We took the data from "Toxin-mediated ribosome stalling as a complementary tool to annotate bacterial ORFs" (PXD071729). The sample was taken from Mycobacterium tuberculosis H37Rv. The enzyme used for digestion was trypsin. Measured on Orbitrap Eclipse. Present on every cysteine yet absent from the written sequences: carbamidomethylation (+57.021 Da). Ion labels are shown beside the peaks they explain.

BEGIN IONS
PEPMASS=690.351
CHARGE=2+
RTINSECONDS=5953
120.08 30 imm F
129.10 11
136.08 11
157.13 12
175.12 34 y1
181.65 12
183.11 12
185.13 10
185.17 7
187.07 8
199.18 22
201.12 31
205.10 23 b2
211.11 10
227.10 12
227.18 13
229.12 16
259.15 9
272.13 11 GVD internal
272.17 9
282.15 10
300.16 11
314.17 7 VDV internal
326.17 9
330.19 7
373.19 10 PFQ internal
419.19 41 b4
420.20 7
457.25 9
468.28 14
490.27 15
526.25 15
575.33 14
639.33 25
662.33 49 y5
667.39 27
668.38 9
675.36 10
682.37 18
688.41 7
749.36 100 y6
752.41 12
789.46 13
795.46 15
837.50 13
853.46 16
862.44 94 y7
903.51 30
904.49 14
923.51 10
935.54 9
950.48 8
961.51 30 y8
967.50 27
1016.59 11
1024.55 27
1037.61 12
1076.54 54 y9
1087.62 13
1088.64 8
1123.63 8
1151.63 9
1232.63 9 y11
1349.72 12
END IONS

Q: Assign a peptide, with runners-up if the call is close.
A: FGVDVISPFQDR
Confidence in the match: near certain
Lower-ranked matches: none found
Likely also present: EVALNTIIFM[+15.9949]GR [z=2] - 229.12 [b2] | 300.16 [b3] | 526.25 [y4] | 639.33 [y5] | 853.46 [y7] | 967.50 [y8] | 1151.63 [y10]